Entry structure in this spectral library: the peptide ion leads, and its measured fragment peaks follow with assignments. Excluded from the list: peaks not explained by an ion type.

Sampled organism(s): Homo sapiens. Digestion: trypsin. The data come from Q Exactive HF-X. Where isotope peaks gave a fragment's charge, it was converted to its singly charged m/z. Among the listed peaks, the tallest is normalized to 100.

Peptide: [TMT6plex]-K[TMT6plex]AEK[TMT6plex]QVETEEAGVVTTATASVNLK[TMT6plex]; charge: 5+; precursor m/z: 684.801
1. 145.097 | 2 = TA-CO internal
2. 173.092 | 2 = TA internal
3. 230.171 | 14 = cleaved tag
4. 376.276 | 18 = y1
5. 489.361 | 8 = y2
6. 586.377 | 3 = y3-NH3
7. 603.404 | 16 = y3
8. 702.473 | 3 = y4
9. 787.502 | 2 = b3
10. 789.505 | 5 = y5
11. 1500.939 | 4 = b7
12. 1601.989 | 2 = b8
13. 1731.030 | 8 = b9
14. 1832.078 | 3 = a10
15. 1860.072 | 20 = b10
16. 1931.109 | 19 = b11
17. 1988.131 | 100 = b12
18. 2059.205 | 11 = a13
19. 2087.199 | 39 = b13
20. 2186.269 | 9 = b14
21. 2269.306 | 5 = b15-H2O
22. 2287.316 | 4 = b15
23. 2370.355 | 3 = b16-H2O
How sure: 99%

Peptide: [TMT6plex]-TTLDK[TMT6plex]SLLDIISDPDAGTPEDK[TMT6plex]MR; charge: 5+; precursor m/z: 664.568
1. 175.119 | 6 = y1
2. 185.093 | 4 = DP-CO internal
3. 201.124 | 4 = SL internal
4. 213.088 | 8 = DP internal
5. 230.171 | 22 = cleaved tag
6. 509.322 | 5 = b5++
7. 660.378 | 4 = b4
8. 778.446 | 3 = y4
9. 1004.543 | 15 = y6
10. 1086.658 | 8 = b6-H2O
11. 1104.670 | 17 = b6
12. 1162.611 | 8 = y8
13. 1189.759 | 5 = a7
14. 1217.754 | 20 = b7
15. 1233.650 | 29 = y9
16. 1330.838 | 7 = b8
17. 1348.680 | 11 = y10
18. 1445.729 | 45 = y11
19. 1445.866 | 100 = b9
20. 1558.951 | 16 = b10
21. 1647.791 | 8 = y13
How sure: 99%